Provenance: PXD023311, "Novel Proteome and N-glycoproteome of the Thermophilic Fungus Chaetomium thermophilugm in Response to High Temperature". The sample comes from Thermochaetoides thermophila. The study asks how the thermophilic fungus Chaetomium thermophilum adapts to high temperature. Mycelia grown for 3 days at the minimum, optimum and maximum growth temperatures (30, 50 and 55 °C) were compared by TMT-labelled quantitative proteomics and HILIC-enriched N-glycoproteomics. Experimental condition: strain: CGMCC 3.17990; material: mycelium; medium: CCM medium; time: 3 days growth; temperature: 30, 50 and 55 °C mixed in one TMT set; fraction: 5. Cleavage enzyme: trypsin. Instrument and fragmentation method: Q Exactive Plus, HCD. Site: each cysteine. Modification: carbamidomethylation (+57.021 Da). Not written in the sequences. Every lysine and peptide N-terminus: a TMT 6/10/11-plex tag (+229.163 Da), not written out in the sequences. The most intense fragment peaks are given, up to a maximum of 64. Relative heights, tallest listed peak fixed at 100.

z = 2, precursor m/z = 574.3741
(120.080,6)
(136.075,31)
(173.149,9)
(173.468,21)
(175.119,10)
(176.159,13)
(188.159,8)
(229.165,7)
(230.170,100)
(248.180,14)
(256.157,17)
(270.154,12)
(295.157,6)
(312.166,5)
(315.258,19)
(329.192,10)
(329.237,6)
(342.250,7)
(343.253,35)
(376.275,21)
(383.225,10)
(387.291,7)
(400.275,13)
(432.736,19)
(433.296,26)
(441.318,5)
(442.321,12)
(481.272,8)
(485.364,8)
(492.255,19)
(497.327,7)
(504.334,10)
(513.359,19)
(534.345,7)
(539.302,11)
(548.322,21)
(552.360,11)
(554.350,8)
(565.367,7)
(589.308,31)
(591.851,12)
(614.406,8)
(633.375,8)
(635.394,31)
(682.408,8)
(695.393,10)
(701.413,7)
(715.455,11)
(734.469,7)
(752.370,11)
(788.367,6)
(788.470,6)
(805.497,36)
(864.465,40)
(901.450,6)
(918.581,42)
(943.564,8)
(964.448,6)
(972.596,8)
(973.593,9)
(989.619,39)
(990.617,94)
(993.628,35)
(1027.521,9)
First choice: IVATSAK
Est. probability: 95%
Modifications: only the fixed ones; Monoisotopic mass: 1146.7378 Da; Error: -3.6 ppm; Matched intensity: 29%; Organism: Chaetomium thermophilum; Precursor neutral mass: 1146.734 Da; Stretches of unproven order: S5-A6
Labelled peaks:
- cleaved tag, 230.170
- a1, 315.258
- b1, 343.253
- y1, 376.275
- b2, 442.321
- a3, 485.364
- b3, 513.359
- y3, 534.345
- precursor-H2O²⁺, 565.367
- b4, 614.406
- y4, 635.394
- y6-NH3, 788.470
- y6, 805.497